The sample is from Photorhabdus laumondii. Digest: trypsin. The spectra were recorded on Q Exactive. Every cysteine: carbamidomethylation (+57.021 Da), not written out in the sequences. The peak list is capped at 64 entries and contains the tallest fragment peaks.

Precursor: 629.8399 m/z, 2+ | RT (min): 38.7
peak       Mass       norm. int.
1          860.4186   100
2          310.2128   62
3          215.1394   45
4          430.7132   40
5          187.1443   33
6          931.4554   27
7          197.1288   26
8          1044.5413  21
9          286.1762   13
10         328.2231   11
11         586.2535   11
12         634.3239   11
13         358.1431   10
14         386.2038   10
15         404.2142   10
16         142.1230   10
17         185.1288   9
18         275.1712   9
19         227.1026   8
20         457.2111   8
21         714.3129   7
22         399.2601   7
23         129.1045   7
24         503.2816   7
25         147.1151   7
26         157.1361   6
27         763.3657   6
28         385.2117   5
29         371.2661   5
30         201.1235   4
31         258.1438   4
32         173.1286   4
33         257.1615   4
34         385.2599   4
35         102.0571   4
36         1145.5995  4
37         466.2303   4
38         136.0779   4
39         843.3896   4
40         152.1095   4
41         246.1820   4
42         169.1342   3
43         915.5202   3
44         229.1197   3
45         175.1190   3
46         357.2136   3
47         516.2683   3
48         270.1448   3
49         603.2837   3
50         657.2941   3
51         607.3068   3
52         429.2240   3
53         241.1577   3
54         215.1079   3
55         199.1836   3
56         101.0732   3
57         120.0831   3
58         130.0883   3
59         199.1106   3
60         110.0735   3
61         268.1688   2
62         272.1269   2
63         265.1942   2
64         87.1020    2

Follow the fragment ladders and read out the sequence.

Converting the precursor at m/z 629.8399 (2+) to neutral mass gives 1257.665 Da.

y series, C-terminal residue first, counted from water plus a proton (19.018):
y1 147.1151: +128.0973 = K
y2 275.1712: +128.0561 = Q
y3 404.2142: +129.0430 = E
y4 503.2816: +99.0674 = V
y5 634.3239: +131.0423 = M
y6 763.3657: +129.0418 = E
y7 860.4186: +97.0529 = P
y8 931.4554: +71.0368 = A
y9 1044.5413: +113.0859 = L/I
Gap from the last y ion to MH+: 214.13 = possibly L/I + T

b ladder from the N-terminus, baseline proton = 1.007:
b2 215.1394: +214.1321 = possibly L/I + T
b3 328.2231: +113.0837 = L/I
b4 399.2601: +71.0370 = A

Combined: <gap 214.1321>LAPEMVEQK. These steps give only the mass of each gap. L is written for L/I.

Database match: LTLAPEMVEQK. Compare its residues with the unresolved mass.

214.1321 = LT (calculated 214.132)
Total: 1257.664 Da calculated, 1257.665 Da from the precursor.

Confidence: 0.99
Assigned peaks: [(147.1151, "y1 +K"), (275.1712, "y2 +Q"), (404.2142, "y3 +E"), (503.2816, "y4 +V"), (634.3239, "y5 +M"), (763.3657, "y6 +E"), (860.4186, "y7 +P"), (430.7132, "y7++"), (931.4554, "y8 +A"), (466.2303, "y8++"), (1044.5413, "y9 +L"), (215.1394, "b2 +LT"), (328.2231, "b3 +L"), (399.2601, "b4 +A"), (129.1045, "y1-H2O"), (130.0883, "y1-NH3"), (257.1615, "y2-H2O"), (258.1438, "y2-NH3"), (386.2038, "y3-H2O"), (843.3896, "y7-NH3"), (197.1288, "b2-H2O"), (310.2128, "b3-H2O"), (187.1443, "a2"), (371.2661, "a4"), (157.1361, "int LA-CO"), (185.1288, "int LA"), (199.1106, "int PE-CO"), (201.1235, "int VE-CO"), (227.1026, "int PE"), (229.1197, "int VE"), (268.1688, "int TLA-H2O"), (286.1762, "int TLA"), (358.1431, "int PEM"), (457.2111, "int PEMV"), (586.2535, "int PEMVE"), (714.3129, "int PEMVEQ"), (101.0732, "Q immonium"), (102.0571, "E immonium")]